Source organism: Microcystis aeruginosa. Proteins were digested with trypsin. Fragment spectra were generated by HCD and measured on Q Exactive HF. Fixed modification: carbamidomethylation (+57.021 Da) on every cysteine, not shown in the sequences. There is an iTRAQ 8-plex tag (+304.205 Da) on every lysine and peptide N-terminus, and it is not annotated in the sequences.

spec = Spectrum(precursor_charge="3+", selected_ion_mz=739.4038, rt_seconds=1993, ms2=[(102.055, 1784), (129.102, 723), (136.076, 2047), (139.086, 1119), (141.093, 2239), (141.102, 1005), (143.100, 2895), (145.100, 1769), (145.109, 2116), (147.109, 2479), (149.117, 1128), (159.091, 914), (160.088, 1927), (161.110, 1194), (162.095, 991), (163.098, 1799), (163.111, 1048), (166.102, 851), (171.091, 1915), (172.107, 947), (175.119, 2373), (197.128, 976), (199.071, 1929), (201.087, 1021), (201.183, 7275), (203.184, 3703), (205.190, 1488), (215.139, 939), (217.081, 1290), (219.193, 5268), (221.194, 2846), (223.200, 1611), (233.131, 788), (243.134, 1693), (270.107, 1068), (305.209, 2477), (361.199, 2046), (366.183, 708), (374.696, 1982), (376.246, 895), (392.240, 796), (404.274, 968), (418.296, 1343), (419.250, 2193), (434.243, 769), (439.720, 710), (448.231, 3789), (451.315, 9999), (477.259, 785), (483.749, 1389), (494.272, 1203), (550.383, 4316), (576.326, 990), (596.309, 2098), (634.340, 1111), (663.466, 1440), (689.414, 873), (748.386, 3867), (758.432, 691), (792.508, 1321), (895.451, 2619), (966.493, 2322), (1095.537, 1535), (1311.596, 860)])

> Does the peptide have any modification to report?
None to report.

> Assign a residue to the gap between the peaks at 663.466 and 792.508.
A difference of 129.042 is observed; it matches glutamate (E), residue mass 129.043.

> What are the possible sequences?
* NTNNFAESELELVK - almost certain, 99%

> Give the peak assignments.
451.315 y1
550.383 y2
663.466 y3
792.508 y4
419.250 b1
634.340 b3
748.386 b4
895.451 b5
966.493 b6
1095.537 b7
1311.596 b9
102.055 immonium E
305.209 intact tag